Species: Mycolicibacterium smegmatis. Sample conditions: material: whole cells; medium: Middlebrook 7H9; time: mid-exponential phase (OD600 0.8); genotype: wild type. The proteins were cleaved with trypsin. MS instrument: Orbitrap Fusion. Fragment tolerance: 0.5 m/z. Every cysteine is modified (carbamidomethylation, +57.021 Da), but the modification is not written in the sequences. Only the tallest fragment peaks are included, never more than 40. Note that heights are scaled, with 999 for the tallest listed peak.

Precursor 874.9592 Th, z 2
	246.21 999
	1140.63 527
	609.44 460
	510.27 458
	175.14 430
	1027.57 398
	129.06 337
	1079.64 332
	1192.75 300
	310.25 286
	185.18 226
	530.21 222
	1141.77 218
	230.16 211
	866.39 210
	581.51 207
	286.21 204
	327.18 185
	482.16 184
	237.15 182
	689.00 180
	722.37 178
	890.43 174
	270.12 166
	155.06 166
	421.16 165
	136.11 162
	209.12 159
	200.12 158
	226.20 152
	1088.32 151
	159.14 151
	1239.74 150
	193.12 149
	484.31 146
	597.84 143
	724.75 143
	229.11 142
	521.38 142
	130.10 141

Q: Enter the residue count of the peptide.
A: Peptide length = 16 residues.

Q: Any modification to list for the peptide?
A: Modifications to report: none.

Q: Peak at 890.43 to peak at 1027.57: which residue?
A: It works out to 137.14, which fits histidine (H) (residue mass 137.06).

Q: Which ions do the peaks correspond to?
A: y1 175.14, y2 246.21, y8 890.43, y9 1027.57, y10 1140.63, y11 1239.74, y12^2 689.00, y13^2 724.75, b5 510.27, b6 609.44, b7 722.37, y2-NH3 229.11, y10 iso1 1141.77

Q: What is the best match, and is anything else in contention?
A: GMLAHVLHTVSEIDAR (99%)

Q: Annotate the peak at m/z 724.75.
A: The ion at m/z 724.75 is y13^2, corresponding to the last 13 residues (AHVLHTVSEIDAR), charge 2+.